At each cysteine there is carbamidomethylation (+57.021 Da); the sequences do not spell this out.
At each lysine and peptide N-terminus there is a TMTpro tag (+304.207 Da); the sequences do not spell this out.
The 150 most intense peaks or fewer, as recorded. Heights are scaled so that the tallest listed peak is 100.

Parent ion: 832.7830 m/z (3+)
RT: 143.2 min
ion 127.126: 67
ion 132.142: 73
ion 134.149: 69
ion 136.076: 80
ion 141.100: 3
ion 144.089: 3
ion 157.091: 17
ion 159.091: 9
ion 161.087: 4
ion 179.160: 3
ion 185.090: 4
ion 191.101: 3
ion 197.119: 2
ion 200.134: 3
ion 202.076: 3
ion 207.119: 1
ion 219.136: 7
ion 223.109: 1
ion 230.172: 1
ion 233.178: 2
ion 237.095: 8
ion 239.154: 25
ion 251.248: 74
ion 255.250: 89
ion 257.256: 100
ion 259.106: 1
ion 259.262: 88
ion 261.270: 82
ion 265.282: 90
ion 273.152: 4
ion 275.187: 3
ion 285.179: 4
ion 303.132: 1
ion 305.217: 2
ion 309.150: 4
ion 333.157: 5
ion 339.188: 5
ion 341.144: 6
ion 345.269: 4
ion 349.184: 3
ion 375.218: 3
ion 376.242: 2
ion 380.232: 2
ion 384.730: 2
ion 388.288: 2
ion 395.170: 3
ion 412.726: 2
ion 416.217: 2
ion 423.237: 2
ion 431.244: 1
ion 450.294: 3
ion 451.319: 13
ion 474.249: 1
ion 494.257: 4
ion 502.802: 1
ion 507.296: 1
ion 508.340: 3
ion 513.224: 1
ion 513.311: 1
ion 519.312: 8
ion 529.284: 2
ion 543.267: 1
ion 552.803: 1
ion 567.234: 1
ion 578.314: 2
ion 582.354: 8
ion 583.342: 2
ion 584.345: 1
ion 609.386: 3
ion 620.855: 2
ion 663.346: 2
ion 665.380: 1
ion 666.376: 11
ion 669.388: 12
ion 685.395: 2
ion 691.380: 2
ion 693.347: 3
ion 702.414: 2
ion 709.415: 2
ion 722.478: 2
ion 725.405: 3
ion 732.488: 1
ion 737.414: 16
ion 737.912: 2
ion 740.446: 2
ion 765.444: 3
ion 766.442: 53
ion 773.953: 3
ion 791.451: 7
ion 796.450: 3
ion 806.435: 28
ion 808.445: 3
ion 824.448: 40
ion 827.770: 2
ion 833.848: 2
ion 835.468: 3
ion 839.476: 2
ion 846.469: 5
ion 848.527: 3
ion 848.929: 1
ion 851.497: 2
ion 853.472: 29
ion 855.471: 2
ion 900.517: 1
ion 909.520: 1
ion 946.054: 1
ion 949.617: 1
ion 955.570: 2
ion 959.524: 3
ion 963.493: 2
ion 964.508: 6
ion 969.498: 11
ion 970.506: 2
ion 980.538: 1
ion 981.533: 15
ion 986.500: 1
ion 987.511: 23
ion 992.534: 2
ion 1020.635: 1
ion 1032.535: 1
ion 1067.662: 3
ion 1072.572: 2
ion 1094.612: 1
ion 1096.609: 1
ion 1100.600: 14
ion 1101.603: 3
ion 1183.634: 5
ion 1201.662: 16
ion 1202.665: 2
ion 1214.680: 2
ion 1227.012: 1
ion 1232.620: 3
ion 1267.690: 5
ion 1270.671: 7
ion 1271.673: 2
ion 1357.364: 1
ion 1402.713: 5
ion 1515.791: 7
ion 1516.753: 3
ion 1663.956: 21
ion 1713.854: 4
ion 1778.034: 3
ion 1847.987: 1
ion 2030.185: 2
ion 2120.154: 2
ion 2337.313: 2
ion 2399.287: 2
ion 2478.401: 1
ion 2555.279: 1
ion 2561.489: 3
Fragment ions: 451.319 -> y(1), 582.354 -> y(2), 669.388 -> y(3), 766.442 -> y(4), 853.472 -> y(5), 981.533 -> y(6), 1094.612 -> y(7), 519.312 -> b(2), 666.376 -> b(3), 737.414 -> b(4), 824.448 -> b(5), 987.511 -> b(6), 1100.600 -> b(7), 1201.662 -> b(8), 1402.713 -> b(10), 1515.791 -> b(11), 375.218 -> y(4)-NH3++, 835.468 -> y(5)-H2O, 964.508 -> y(6)-NH3, 806.435 -> b(5)-H2O, 969.498 -> b(6)-H2O, 1183.634 -> b(8)-H2O, 1270.671 -> b(9)-H2O, 1713.854 -> b(13)-NH3, 709.415 -> a(4), 796.450 -> a(5), 136.076 -> immonium Y, 127.126 -> reporter ion, 132.142 -> reporter ion, 134.149 -> reporter ion, 970.506 -> b(6)-H2O 13C, 1101.603 -> b(7) 13C, 1202.665 -> b(8) 13C, 1271.673 -> b(9)-H2O 13C
Suggested sequence: DVFASYLTSNIQSPSMK [almost certain, 99%]
Modified residues: only the fixed ones
Formula: C99[13C]14H180N22[15N]4O34S
Calculated mass: 2495.3227 Da
Error: +1.8 ppm
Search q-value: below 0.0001
Residues the ladder does not order: D1-V2, S9-N10

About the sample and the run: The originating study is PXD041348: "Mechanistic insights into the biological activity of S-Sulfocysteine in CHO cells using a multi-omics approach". Material from Cricetulus griseus was analysed. Conditions of this sample: run type: fraction series; strain: CHO-K1 GS; material: cells; extract: tryptic peptides, high pH reversed-phase fraction; fraction: fraction 4. Proteins were cut into peptides with trypsin. These spectra were measured on timsTOF Pro.